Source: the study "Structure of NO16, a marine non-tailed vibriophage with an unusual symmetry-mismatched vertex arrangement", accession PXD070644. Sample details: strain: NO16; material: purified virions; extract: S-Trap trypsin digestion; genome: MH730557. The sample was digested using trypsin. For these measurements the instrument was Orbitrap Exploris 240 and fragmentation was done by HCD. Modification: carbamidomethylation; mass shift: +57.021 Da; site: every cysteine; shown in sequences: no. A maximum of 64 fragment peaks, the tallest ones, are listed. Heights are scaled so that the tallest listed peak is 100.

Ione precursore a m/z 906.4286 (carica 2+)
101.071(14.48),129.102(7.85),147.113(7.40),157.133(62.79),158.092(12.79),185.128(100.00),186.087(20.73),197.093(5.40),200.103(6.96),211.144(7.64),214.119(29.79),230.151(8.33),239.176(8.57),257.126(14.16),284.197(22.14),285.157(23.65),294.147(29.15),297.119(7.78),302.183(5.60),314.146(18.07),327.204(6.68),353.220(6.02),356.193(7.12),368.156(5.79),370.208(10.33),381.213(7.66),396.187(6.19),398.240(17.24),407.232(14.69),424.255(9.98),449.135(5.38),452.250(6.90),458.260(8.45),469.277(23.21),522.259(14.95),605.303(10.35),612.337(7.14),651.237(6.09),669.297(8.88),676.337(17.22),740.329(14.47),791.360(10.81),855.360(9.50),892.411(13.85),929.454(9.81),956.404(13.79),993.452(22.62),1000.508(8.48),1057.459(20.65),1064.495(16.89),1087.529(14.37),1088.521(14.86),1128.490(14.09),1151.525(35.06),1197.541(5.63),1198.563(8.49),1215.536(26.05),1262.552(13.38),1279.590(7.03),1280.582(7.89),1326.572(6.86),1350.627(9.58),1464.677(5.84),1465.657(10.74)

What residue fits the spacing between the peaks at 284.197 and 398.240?
gap=114.043; residue=asparagine (N); residue mass=114.043

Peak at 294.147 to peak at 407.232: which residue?
Gap: 113.085 | Match: leucine or isoleucine (L/I) | Residue mass: 113.084

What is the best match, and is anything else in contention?
ALVNAQSATTDAM(+15.99)DIM(+15.99)K
Probability correct: 99%
Other contenders: nothing close

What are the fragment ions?
147.113 (y1); 294.147 (y2); 407.232 (y3); 522.259 (y4); 669.297 (y5); 740.329 (y6); 855.360 (y7); 956.404 (y8); 1057.459 (y9); 1128.490 (y10); 1215.536 (y11); 185.128 (b2); 284.197 (b3); 398.240 (b4); 469.277 (b5); 129.102 (y1-H2O); 230.151 (y2-CH4SO); 458.260 (y4-CH4SO); 676.337 (y6-CH4SO); 791.360 (y7-CH4SO); 892.411 (y8-CH4SO); 993.452 (y9-CH4SO); 1064.495 (y10-CH4SO); 1151.525 (y11-CH4SO); 1279.590 (y12-CH4SO); 1350.627 (y13-CH4SO); 381.213 (b4-NH3); 452.250 (b5-NH3); 157.133 (a2); 158.092 (int. NA-CO); 186.087 (int. NA); 200.103 (int. AQ); 214.119 (int. VN); 285.157 (int. VNA); 314.146 (int. NAQ); 327.204 (int. LVN); 449.135 (int. DAM(+15.99)D); 101.071 (imm. Q)

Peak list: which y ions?
y1, y2, y3, y4, y5, y6, y7, y8, y9, y10 and y11.

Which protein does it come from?
Chemotaxis protein (EAY07_15835, A0ABD4KSX3, Vibrio anguillarum), residues 98 to 114 (other genes whose proteins hold it: 1).